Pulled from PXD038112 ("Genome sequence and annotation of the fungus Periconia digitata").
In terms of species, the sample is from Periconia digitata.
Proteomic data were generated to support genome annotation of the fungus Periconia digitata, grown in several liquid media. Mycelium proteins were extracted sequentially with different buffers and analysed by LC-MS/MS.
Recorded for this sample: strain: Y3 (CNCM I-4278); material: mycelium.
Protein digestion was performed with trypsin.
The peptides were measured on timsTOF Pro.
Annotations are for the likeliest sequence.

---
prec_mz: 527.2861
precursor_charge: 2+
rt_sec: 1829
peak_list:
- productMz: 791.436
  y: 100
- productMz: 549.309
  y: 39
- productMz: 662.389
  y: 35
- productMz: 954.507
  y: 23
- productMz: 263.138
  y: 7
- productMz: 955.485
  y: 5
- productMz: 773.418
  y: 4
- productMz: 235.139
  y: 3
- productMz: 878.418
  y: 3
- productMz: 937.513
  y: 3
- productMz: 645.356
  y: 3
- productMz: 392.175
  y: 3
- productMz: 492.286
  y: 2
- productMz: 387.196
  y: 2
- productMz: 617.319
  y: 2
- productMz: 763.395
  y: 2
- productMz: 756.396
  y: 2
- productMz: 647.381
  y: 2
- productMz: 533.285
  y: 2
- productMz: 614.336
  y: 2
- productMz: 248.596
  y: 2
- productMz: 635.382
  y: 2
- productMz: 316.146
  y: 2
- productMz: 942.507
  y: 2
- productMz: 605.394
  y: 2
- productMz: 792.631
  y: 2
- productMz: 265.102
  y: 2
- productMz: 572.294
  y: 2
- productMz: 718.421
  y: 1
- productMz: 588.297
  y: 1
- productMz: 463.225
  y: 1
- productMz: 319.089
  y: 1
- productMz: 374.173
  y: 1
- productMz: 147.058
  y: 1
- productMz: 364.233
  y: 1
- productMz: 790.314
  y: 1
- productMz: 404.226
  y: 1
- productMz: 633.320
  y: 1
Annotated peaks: [(235.139, "a2"), (263.138, "b2"), (374.173, "b3-H2O"), (392.175, "b3"), (404.226, "y3-NH3"), (492.286, "y4"), (549.309, "y5"), (633.320, "b6"), (645.356, "y6-NH3"), (662.389, "y6"), (773.418, "y7-H2O"), (791.436, "y7"), (954.507, "y8")]
Candidates, best first:
1. VYELGAVFR: 99%
Mods: none
Molecular formula: C50H76N12O13
Mass error: -7.4 ppm
Intensity explained: 82%
Backbone bonds with an ion: 6 of 8
Species: Periconia digitata
Precursor neutral mass: 1052.558 Da
Residues whose order the peaks leave open: V7-R9